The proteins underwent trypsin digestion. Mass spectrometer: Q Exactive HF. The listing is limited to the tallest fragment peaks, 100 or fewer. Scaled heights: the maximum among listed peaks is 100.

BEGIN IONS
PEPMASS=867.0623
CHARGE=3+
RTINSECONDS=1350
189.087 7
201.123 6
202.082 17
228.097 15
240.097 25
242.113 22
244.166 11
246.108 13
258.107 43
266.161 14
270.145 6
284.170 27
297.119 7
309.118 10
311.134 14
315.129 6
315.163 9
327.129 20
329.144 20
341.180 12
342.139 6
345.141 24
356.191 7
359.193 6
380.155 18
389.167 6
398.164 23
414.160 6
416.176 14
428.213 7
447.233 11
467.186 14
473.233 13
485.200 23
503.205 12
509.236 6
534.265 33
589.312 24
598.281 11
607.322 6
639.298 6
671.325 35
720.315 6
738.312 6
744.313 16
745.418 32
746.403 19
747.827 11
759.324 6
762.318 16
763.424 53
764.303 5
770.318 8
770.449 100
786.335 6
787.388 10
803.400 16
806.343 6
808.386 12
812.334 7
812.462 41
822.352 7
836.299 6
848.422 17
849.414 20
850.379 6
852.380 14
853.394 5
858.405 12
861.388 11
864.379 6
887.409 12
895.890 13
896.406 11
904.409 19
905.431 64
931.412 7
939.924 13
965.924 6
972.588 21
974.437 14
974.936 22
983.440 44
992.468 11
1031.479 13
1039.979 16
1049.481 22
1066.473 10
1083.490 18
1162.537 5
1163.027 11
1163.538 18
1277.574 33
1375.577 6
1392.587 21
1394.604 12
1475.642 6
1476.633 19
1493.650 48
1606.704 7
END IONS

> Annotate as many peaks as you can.
284.170 [y2]; 447.233 [y3]; 534.265 [y4]; 671.325 [y5]; 808.386 [y6]; 905.431 [y7]; 992.468 [y8]; 1049.481 [y9]; 1163.538 [y10]; 1277.574 [y11]; 639.298 [y11^2]; 1392.587 [y12]; 1493.650 [y13]; 1606.704 [y14]; 904.409 [y16^2]; 939.924 [y17^2]; 983.440 [y18^2]; 1039.979 [y19^2]; 1083.490 [y20^2]; 1162.537 [y22^2]; 266.161 [y2-18]; 1031.479 [y9-18]; 1375.577 [y12-17]; 1475.642 [y13-18]; 1476.633 [y13-17]; 738.312 [y13-18^2]; 852.380 [y15-17^2]; 895.890 [y16-17^2]; 931.412 [y17-17^2]; 974.437 [y18-18^2]; 974.936 [y18-17^2]; 258.107 [b3-18]; 345.141 [b4-18]; 416.176 [b5-18]; 503.205 [b6-18]; 861.388 [prec-17^3]; 189.087 [internal ST]; 201.123 [internal SI]; 202.082 [internal SN]; 228.097 [internal SAS-18]; 242.113 [internal GSP]; 246.108 [internal SAS]; 315.163 [internal SNI]; 359.193 [internal SASI]; 759.324 [internal PHHSYH]

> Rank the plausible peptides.
SSTSASISASNITDNNGSPHHSYHK (confidence 99%)

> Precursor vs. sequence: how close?
The theoretical m/z is 867.0638, which gives an error of -1.7 ppm.

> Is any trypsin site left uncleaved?
No missed cleavages.